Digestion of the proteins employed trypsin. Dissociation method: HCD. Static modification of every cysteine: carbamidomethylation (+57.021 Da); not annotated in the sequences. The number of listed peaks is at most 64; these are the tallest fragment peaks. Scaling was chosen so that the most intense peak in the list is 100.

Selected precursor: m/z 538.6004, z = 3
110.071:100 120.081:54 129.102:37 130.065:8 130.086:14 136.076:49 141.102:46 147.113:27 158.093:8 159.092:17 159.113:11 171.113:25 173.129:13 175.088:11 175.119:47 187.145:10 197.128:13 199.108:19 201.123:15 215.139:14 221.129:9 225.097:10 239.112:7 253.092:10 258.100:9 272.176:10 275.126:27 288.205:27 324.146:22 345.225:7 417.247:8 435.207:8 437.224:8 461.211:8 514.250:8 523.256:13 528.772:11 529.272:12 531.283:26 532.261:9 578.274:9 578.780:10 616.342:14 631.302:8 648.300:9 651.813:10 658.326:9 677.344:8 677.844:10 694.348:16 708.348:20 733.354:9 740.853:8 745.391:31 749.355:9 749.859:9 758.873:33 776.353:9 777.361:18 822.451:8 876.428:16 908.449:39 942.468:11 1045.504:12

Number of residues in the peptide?
13 amino acid residues.

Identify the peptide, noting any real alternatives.
1. PTLEQHYEELQAR (prob. 0.99)

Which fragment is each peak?
175.12  y1
616.34  y5
745.39  y6
908.45  y7
1045.50  y8
523.26  y8++
651.81  y10++
708.35  y11++
758.87  y12++
199.11  b2
435.21  b7++
158.09  y1-NH3
514.25  y8-H2O++
578.27  y9-H2O++
578.78  y9-NH3++
749.86  y12-H2O++
171.11  a2
187.15  TL-CO internal
197.13  TL-H2O internal
215.14  TL internal
110.07  immonium H
136.08  immonium Y

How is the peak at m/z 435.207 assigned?
The annotation at m/z 435.207 is b7++, which stands for the first 7 residues (PTLEQHY), charge 2+.